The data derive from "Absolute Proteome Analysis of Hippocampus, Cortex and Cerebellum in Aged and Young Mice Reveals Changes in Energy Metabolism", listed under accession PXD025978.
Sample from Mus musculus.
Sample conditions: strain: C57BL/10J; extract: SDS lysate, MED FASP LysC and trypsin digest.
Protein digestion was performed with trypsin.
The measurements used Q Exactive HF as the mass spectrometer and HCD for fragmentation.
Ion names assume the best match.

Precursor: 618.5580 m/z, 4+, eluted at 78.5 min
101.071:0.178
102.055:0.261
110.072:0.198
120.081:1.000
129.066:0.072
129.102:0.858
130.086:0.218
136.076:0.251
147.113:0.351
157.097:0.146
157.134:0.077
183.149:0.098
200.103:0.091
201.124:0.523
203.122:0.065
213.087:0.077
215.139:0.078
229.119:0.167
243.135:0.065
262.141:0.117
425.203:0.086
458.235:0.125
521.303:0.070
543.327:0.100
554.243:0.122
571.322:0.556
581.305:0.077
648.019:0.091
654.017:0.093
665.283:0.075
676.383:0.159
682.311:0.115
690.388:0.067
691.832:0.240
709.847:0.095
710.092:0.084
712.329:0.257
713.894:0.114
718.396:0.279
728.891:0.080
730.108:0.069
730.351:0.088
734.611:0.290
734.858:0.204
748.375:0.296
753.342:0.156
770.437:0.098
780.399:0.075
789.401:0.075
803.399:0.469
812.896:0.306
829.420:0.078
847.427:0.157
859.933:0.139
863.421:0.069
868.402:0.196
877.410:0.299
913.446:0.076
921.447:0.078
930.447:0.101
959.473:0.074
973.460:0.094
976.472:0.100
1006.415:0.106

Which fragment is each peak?
  147.113 y1 +K
  262.141 y2 +D
  425.203 y3 +Y
  554.243 y4 +E
  682.311 y5 +Q
  753.342 y6 +A
  691.832 y12^2+
  748.375 y13^2+ +I
  812.896 y14^2+ +E
  877.410 y15^2+ +E
  458.235 b4
  571.322 b5 +L
  718.396 b6 +F
  847.427 b7 +E
  976.472 b8 +E
  803.399 b14^2+
  859.933 b15^2+ +L
  959.473 b17^2+ +AQ
  129.102 y1-18
  130.086 y1-17
  665.283 y5-17
  868.402 y15-18^2+
  829.420 b7-18
  730.351 b13-17^2+
  102.055 a1
  543.327 a5
  200.103 internal-AQ
  201.124 internal-IS
  215.139 internal-EI-28
  243.135 internal-EI
  101.071 imm(Q)
  120.081 imm(F)
  136.076 imm(Y)

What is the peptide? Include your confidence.
ERTALFEEISRSGELAQEYDK
Assignment confidence: 99%

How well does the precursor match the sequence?
The mass error is +2.1 ppm, as the calculated m/z is 618.5567.

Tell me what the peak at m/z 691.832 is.
The ion y12^2+ accounts for m/z 691.832: the last 12 residues (SRSGELAQEYDK), charge 2+.

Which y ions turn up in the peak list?
y1, y2, y3, y4, y5, y6, y12, y13, y14 and y15.

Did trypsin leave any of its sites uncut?
No cut occurred after R2 and R11, so the count is 2.